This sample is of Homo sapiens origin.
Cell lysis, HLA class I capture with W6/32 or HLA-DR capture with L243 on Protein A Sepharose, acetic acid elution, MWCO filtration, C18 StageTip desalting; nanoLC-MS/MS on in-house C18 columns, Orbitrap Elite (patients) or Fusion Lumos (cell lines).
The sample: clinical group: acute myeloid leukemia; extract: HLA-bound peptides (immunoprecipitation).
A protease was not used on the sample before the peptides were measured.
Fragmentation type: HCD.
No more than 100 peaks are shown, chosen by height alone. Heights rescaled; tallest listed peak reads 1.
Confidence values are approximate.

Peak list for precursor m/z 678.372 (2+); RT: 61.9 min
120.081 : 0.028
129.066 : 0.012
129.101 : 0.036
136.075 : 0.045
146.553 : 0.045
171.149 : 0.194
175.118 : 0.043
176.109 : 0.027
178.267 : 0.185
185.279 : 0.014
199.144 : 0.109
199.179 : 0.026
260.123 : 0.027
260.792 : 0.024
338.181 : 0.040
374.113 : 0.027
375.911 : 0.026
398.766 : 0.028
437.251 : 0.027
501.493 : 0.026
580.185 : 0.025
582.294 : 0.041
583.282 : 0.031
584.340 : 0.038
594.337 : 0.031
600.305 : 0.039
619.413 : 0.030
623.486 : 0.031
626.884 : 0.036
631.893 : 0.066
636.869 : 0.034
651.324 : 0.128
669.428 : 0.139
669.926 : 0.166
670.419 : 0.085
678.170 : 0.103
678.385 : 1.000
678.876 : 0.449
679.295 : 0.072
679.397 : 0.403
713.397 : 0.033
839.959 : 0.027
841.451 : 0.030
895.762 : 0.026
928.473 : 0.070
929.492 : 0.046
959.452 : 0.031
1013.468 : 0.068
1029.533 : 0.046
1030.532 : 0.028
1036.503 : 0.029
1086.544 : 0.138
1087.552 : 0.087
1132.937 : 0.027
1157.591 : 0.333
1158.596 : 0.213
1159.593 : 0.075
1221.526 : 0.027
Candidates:
#1 VVAGTSQLYVYR (prob. 0.99)
Modifications: none
Chemical formula: C62H98N16O18
Backbone bonds with an ion: 10 of 11
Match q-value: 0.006
Protein match: Cleavage and polyadenylation specificity factor subunit 1 (CPSF1, Q10570)
Position in protein: 31-42
Protein's organism: Homo sapiens
Residues whose order the peaks leave open: none
Labelled peaks:
y_1 +R 175.118
y_2 +Y 338.181
y_3 +V 437.251
y_4 +Y 600.305
y_5 +L 713.397
y_6 +Q 841.451
y_7 +S 928.473
y_8 +T 1029.533
y_9 +G 1086.544
y_10 +A 1157.591
b_2 +VV 199.144
y_4-NH3 583.282
a_2 171.149
int. AG 129.066
imm(Y) 136.075
y_8 13C 1030.532
y_9 13C 1087.552
y_10 13C 1158.596
y_10 13C2 1159.593